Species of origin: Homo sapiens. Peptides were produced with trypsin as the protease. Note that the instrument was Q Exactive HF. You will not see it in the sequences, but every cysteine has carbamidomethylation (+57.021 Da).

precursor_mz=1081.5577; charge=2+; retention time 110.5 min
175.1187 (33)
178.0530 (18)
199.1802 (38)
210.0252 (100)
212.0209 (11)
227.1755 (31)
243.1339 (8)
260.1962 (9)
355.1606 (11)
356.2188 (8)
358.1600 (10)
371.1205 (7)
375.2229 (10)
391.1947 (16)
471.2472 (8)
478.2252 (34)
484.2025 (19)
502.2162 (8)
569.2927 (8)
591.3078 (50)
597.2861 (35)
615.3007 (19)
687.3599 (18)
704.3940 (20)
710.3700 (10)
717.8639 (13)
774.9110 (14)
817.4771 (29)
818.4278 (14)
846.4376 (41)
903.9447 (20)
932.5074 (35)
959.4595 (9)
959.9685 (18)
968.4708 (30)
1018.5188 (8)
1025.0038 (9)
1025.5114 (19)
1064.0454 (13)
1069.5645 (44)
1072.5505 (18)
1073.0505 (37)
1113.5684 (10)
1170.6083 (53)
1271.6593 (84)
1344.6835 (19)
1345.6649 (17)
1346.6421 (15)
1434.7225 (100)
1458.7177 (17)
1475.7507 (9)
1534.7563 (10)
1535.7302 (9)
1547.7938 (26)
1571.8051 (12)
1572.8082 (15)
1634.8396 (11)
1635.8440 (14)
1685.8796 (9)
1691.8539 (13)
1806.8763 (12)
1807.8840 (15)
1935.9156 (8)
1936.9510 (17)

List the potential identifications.
ILEDGSIYTTHDLILSSER
Confidence in the match: firm

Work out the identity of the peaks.
175.1187 = y1; 391.1947 = y3; 478.2252 = y4; 591.3078 = y5; 704.3940 = y6; 817.4771 = y7; 932.5074 = y8; 1069.5645 = y9; 1170.6083 = y10; 1271.6593 = y11; 1434.7225 = y12; 717.8639 = y12++; 1547.7938 = y13; 1634.8396 = y14; 1691.8539 = y15; 846.4376 = y15++; 1806.8763 = y16; 903.9447 = y16++; 1935.9156 = y17; 968.4708 = y17++; 1025.0038 = y18++; 227.1755 = b2; 356.2188 = b3; 471.2472 = b4; 615.3007 = b6; 1458.7177 = b13; 1571.8051 = b14; 687.3599 = y6-NH3; 959.4595 = y17-H2O++; 959.9685 = y17-NH3++; 597.2861 = b6-H2O; 710.3700 = b7-H2O; 199.1802 = a2; 1072.5505 = precursor-H2O++; 1073.0505 = precursor-NH3++; 243.1339 = int. LE; 358.1600 = int. LED; 1025.5114 = y18++ iso1; 1572.8082 = b14 iso1; 1635.8440 = y14 iso1; 1807.8840 = y16 iso1

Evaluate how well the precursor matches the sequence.
Calc. m/z 1081.5524, error +4.9 ppm.

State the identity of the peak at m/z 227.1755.
m/z 227.1755: b2, the first 2 residues (IL), charge 1+.

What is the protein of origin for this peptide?
Desmocollin-1 (DSC1, Q08554), residues 71 to 89.